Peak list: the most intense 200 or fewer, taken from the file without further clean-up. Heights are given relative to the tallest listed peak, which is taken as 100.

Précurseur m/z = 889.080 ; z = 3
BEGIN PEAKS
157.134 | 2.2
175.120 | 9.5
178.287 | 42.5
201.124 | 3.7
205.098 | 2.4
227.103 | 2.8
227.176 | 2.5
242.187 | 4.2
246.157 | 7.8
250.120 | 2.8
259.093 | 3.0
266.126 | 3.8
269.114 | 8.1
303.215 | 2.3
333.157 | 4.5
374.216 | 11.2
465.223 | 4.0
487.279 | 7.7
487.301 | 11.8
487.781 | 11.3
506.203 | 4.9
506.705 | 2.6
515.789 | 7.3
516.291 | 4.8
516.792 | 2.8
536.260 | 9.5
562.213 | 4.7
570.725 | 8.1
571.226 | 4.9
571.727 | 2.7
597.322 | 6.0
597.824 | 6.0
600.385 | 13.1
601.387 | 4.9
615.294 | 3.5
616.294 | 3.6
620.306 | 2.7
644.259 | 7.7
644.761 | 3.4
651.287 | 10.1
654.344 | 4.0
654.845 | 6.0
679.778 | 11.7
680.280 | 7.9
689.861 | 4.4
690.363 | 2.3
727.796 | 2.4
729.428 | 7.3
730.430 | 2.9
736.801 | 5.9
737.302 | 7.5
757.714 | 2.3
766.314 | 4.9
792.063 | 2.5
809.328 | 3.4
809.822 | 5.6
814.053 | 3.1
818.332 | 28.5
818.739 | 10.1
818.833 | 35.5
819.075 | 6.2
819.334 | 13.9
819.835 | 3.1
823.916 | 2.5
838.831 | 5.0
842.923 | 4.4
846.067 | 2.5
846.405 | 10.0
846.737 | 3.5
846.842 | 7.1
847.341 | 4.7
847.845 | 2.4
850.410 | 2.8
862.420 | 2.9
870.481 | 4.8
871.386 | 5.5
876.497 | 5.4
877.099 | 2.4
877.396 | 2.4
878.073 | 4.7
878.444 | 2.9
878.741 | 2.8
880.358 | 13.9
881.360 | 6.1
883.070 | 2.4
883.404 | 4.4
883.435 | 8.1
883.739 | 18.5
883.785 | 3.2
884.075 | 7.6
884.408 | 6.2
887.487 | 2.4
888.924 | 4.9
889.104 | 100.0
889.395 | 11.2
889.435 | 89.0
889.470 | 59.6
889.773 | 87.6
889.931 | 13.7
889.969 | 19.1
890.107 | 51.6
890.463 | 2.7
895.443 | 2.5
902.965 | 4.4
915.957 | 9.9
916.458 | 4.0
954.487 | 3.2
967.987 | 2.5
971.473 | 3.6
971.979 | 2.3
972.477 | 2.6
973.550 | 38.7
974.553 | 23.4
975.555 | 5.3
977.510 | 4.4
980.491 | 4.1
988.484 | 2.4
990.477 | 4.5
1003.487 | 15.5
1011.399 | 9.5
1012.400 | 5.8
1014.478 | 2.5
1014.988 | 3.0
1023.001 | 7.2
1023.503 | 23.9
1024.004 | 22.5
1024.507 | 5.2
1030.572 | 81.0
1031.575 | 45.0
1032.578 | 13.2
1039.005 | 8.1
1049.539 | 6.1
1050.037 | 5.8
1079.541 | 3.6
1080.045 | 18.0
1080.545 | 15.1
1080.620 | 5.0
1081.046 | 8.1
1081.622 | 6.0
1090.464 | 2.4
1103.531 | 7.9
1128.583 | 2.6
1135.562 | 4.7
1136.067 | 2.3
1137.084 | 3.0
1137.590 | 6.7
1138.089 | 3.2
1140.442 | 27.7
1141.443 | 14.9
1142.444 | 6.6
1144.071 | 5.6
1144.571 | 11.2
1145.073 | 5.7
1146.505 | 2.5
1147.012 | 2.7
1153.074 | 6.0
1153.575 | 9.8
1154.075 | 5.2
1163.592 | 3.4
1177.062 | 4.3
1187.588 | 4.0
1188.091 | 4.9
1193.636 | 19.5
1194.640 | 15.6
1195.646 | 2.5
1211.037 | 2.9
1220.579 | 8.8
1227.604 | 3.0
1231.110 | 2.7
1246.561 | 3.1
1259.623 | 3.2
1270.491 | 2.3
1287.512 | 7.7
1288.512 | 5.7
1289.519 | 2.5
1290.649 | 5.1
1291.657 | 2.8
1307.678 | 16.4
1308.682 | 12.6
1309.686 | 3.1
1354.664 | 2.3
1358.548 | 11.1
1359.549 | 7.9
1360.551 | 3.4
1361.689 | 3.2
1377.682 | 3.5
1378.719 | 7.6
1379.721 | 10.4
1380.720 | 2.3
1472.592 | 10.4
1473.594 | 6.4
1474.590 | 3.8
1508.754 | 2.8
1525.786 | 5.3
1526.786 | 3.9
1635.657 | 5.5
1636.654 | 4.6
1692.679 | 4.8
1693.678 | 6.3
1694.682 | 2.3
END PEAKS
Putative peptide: HQQAADN(deam)NMEFANYGPFELLQAR, 0.95
Mods: deamidation on N7
Calculated monoisotopic mass: 2664.2027 Da
Explained intensity: 46%
Cleavages seen: 20 of 22
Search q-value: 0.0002
Protein match: Exu regulon transcriptional regulator (exuR, P0ACL3)
Species: Escherichia coli
Observed mass: 2664.218 Da
Fragment matches: 175.12 is y1, 227.18 is LL internal, 246.16 is y2, 266.13 is b2, 333.16 is FAN internal, 374.22 is y3, 465.22 is b4, 487.28 is y8(2+), 487.30 is y4, 506.20 is b9(2+), 506.71 is b9(2+)+i, 515.79 is y9(2+), 516.29 is y9(2+)+i, 516.79 is y9(2+)+2i, 536.26 is b5, 562.21 is b10-NH3(2+), 570.73 is b10(2+), 571.23 is b10(2+)+i, 571.73 is b10(2+)+2i, 597.32 is y10(2+), 597.82 is y10(2+)+i, 600.39 is y5, 601.39 is y5+i, 644.26 is b11(2+), 644.76 is b11(2+)+i, 651.29 is b6, 654.34 is y11(2+), 654.85 is y11(2+)+i, 679.78 is b12(2+), 680.28 is b12(2+)+i, 689.86 is y12(2+), 690.36 is y12(2+)+i, 727.80 is b13-H2O(2+), 729.43 is y6, 730.43 is y6+i, 736.80 is b13(2+), 737.30 is b13(2+)+i, 766.31 is b7, 809.33 is b14-H2O(2+), 809.82 is b14-NH3(2+), 818.33 is b14(2+), 818.83 is b14(2+)+i, 819.33 is b14(2+)+2i, 819.84 is b14(2+)+3i, 846.84 is b15(2+), 847.34 is b15(2+)+i, 847.85 is b15(2+)+2i, 876.50 is y7, 880.36 is b8, 881.36 is b8+i, 883.07 is precursor-H2O(3+), 883.40 is precursor-NH3(3+), 973.55 is y8, 974.55 is y8+i, 975.56 is y8+2i, 1011.40 is b9, 1012.40 is b9+i, 1030.57 is y9, 1031.58 is y9+i, 1032.58 is y9+2i, 1140.44 is b10, 1141.44 is b10+i, 1142.44 is b10+2i, 1146.51 is b20(2+), 1147.01 is b20(2+)+i, 1193.64 is y10, 1194.64 is y10+i, 1195.65 is y10+2i, 1270.49 is b11-NH3, 1287.51 is b11, 1288.51 is b11+i, 1289.52 is b11+2i, 1290.65 is y11-NH3, 1291.66 is y11-NH3+i, 1307.68 is y11, 1308.68 is y11+i, 1309.69 is y11+2i, 1358.55 is b12, 1359.55 is b12+i, 1360.55 is b12+2i, 1361.69 is y12-NH3, 1378.72 is y12, 1379.72 is y12+i, 1380.72 is y12+2i, 1472.59 is b13, 1473.59 is b13+i, 1474.59 is b13+2i, 1508.75 is y13-NH3, 1525.79 is y13, 1526.79 is y13+i, 1635.66 is b14, 1636.65 is b14+i, 1692.68 is b15, 1693.68 is b15+i, 1694.68 is b15+2i

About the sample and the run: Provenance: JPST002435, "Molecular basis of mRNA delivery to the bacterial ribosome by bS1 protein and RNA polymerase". In terms of species, the sample is from Escherichia coli. Sample conditions: fraction: peptide SEC fraction 8. Digest: trypsin. Measured on Orbitrap Fusion Lumos (HCD).